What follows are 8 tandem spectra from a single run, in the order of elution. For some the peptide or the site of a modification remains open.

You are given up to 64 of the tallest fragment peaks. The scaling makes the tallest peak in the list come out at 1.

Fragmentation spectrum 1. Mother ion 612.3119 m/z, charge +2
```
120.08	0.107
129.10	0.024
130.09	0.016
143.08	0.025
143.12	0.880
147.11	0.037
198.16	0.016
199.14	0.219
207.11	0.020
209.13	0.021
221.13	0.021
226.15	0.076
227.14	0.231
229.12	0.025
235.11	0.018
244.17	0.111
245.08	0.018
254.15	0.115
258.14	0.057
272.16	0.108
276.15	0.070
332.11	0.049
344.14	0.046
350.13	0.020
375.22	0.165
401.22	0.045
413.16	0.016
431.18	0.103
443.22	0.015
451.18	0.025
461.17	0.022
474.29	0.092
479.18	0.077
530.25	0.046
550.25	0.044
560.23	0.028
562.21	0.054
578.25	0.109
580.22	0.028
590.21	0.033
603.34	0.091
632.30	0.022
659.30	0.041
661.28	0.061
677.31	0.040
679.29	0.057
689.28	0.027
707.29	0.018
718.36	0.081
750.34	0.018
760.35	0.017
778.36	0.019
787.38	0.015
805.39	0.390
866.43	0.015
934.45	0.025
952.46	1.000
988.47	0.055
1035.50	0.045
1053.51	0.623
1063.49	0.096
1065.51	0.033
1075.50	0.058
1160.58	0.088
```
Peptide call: not identified

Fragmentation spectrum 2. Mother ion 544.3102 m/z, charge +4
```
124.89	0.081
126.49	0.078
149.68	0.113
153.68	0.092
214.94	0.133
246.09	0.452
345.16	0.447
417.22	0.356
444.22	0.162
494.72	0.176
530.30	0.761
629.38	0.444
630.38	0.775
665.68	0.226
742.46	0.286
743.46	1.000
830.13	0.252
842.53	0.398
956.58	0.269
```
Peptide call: not identified

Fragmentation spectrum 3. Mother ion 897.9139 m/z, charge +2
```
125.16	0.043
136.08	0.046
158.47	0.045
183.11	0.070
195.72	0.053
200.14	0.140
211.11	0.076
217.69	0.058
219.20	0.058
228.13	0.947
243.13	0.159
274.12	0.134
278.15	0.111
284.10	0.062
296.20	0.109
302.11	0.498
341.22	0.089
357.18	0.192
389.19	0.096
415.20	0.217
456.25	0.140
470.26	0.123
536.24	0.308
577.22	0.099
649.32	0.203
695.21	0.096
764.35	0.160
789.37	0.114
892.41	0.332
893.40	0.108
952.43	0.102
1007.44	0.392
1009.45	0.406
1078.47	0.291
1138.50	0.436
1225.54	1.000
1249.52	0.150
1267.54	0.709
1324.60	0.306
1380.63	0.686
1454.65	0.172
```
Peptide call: no confident match
Part of the spectrum fits: LNIEVFADGADIEEMK/2 at m/z 897.44, with b2 228.13, y2 278.15, b3 341.22, b4 470.26, y4 536.24, y5 649.32, y6 764.35, y8 892.41, y10 1078.47, y11 1225.54, y12 1324.60

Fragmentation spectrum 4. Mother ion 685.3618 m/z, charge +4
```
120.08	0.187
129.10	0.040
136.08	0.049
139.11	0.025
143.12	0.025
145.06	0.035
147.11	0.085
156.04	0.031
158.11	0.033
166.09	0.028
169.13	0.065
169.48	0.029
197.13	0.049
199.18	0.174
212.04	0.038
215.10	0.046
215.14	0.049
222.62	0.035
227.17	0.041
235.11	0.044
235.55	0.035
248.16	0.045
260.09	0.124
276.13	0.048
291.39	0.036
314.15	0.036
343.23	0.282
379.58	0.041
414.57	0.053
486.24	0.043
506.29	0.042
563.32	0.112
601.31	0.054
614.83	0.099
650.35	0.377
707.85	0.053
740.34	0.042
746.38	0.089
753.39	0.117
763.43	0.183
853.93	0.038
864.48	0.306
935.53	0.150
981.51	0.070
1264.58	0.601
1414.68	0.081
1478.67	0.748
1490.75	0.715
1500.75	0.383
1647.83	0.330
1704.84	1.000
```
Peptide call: no confident match

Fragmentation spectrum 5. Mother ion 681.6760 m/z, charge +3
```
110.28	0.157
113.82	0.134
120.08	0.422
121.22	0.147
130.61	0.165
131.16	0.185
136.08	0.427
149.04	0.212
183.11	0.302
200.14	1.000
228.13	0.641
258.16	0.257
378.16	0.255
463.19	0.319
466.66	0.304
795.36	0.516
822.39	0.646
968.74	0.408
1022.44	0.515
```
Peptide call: unassigned

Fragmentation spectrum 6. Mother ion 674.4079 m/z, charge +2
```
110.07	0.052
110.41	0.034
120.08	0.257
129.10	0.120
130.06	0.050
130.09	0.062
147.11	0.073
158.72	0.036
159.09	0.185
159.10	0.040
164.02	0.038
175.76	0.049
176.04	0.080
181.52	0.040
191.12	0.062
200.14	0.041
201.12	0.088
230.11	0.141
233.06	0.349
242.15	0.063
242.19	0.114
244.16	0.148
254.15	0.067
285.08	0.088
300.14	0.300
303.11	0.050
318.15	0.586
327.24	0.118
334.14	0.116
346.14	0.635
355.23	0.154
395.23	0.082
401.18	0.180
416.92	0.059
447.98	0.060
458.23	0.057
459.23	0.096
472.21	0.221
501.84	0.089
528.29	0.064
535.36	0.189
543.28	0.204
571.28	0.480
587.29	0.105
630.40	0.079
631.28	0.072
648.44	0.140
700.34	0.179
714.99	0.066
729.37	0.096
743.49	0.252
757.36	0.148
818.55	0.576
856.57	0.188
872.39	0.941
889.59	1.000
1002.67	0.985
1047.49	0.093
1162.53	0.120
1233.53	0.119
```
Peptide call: unassigned
Part of the spectrum fits: REDAVWDLTQVFADFAEGDFHPK/4 at m/z 674.07, with y1 147.11, y2 244.16, b3 401.18, b4 472.21, y4 528.29, b5 571.28, y6 700.34, b6 757.36, b7 872.39, y9 1047.49

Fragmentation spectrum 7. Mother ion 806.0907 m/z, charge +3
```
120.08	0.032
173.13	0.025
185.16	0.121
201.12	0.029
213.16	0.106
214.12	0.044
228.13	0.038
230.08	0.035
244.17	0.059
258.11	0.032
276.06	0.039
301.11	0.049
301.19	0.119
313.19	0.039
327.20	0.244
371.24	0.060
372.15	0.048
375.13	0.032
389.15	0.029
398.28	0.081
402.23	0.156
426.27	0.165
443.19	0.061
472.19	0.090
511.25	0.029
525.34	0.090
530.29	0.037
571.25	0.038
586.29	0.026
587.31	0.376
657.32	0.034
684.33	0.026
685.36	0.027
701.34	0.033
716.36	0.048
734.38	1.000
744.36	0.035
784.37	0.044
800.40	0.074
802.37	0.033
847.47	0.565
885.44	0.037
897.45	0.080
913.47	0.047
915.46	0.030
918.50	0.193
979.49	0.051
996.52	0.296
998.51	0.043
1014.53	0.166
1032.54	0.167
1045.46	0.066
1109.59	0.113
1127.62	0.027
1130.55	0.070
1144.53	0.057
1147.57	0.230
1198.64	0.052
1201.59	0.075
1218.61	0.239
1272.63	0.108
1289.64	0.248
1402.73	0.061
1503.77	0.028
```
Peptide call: no reliable match

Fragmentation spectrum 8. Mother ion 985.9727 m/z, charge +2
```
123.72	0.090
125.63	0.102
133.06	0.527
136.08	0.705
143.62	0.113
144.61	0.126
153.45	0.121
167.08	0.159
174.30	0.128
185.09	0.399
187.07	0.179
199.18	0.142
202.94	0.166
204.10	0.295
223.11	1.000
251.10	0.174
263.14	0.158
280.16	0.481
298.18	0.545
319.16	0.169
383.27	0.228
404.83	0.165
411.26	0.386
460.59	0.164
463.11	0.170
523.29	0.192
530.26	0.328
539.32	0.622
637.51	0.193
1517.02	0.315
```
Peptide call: not identified

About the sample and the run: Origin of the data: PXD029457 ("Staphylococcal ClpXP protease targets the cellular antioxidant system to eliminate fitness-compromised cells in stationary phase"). The sample under study is from Staphylococcus aureus. The protein sample was treated with trypsin for digestion. The instrument in this experiment was Orbitrap Fusion Lumos.